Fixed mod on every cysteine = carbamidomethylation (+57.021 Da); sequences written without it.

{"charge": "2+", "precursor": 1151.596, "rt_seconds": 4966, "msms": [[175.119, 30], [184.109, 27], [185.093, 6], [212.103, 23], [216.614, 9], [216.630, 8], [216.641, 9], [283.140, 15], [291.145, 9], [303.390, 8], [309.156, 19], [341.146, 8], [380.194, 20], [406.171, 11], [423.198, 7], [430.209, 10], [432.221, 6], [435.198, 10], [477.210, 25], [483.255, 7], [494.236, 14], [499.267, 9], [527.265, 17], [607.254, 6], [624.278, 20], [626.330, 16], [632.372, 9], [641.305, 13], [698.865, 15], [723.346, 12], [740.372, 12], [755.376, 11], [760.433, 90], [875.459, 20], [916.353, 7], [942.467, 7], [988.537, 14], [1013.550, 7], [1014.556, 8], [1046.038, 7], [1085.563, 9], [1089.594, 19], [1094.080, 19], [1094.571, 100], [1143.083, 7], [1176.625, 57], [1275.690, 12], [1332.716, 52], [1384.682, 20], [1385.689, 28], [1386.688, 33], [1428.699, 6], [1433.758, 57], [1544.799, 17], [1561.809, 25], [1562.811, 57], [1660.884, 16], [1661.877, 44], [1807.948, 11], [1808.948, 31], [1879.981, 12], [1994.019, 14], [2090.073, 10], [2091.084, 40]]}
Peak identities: y1 at 175.12; y7 at 760.43; y8 at 875.46; y9 at 988.54; y10 at 1089.59; y11 at 1176.63; y12 at 1275.69; y13 at 1332.72; y14 at 1433.76; y15 at 1562.81; y16 at 1661.88; y17 at 1808.95; y18 at 1879.98; y19 at 1994.02; y20 at 2091.08; y20++ at 1046.04; y21++ at 1094.57; b2 at 212.10; b3 at 309.16; b4 at 423.20; b5 at 494.24; b6 at 641.31; b7 at 740.37; y15-H2O at 1544.80; y21-H2O++ at 1085.56; b3-H2O at 291.15; b4-NH3 at 406.17; b5-NH3 at 477.21; b6-NH3 at 624.28; b7-NH3 at 723.35; a2 at 184.11; prec-NH3++ at 1143.08; internal PNA at 283.14; internal PPNA at 380.19; internal PNAF at 430.21; internal PPNAF at 527.27; internal PPNAFV at 626.33
Sequence: NPPNAFVQ[+0.9840]TGVSTIDGTNTLVR (99%)
Explained intensity: 75%
Bond coverage: 16 of 21
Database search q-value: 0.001
Protein: A-type ATP synthase subunit B (atpB, Q6LYE6)
Neutral mass: 2301.177 Da
Order taken from the database: G16-V21

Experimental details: Organism of origin: Methanococcus maripaludis. The study asks which genes and proteins of the methanogenic archaeon Methanococcus maripaludis respond to selenium supply. Five replicate cultures grown with selenite (culture 0) were serially passaged eight times in selenium-free medium (cultures 1 to 8), and the proteome and transcriptome of selenium-adequate and selenium-depleted cells were compared. Selenium sources and putative transporter mutants were further tested with a reporter strain. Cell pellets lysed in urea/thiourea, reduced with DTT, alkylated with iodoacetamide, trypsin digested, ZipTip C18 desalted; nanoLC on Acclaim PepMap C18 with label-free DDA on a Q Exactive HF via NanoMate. Cleavage enzyme: trypsin. Fragmented by HCD.